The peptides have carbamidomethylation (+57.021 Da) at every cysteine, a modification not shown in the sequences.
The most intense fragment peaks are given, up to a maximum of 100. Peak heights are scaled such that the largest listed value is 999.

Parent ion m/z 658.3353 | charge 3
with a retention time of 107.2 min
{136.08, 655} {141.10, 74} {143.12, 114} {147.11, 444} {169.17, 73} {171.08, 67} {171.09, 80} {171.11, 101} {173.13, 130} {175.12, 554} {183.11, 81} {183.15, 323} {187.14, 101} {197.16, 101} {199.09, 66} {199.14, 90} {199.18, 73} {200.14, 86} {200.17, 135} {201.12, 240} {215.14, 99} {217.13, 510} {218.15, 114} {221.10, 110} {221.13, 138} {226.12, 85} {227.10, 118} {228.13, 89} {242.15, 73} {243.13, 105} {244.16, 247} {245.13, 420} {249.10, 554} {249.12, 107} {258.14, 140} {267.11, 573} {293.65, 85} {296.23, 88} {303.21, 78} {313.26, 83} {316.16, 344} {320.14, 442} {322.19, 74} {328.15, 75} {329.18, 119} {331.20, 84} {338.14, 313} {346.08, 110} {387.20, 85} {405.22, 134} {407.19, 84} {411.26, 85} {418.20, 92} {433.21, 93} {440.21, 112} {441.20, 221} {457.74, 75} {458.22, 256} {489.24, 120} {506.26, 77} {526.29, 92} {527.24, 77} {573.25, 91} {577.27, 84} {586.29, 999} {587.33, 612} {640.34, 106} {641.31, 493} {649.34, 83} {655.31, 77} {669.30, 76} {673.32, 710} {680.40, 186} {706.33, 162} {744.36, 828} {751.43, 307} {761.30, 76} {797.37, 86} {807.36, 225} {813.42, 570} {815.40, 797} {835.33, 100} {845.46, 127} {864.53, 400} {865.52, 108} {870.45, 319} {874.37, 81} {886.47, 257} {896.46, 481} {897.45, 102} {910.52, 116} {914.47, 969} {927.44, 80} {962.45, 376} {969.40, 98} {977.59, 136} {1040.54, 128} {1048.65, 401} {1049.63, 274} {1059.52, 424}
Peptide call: RPVSFPETPFAASPAGADR
Confidence: secure, 99%
Modified residues: none
Chemical formula: C88H133N25O27
Theoretical neutral mass: 1971.9803 Da
Share of listed intensity explained: 38%
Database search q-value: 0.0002
Source protein: Signal-induced proliferation-associated 1-like protein 3 (Sipa1l3, G3X9J0)
Residues: 1126-1144
Measured neutral mass: 1971.984 Da
Order taken from the database: R1-F5, P6-E7, G16-D18
Assigned peaks:
175.12	y1
226.12	int PAG
245.13	y5 2+
293.65	y6 2+
316.16	int PFA
387.20	int PFAA
418.20	y4
457.74	b8 2+
489.24	y5
506.26	b9 2+
586.29	y6
587.33	b5
655.31	y7-H2O
673.32	y7
744.36	y8
813.42	b7
815.40	y9
896.46	b8-H2O
897.45	b8-NH3
914.47	b8
1059.52	y11

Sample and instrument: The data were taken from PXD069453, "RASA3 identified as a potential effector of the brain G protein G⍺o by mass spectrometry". The sample under study is from Mus musculus. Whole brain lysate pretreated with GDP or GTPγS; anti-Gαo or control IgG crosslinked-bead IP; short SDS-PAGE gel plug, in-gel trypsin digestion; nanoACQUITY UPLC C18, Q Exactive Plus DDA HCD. Conditions of this sample: material: whole brain lysate immunoprecipitate; treatment: anti-Gαo IP, GDP; dose: 100 µM nucleotide; extract: gel plug in-gel tryptic digest. Digested with trypsin. Data acquired on Q Exactive Plus.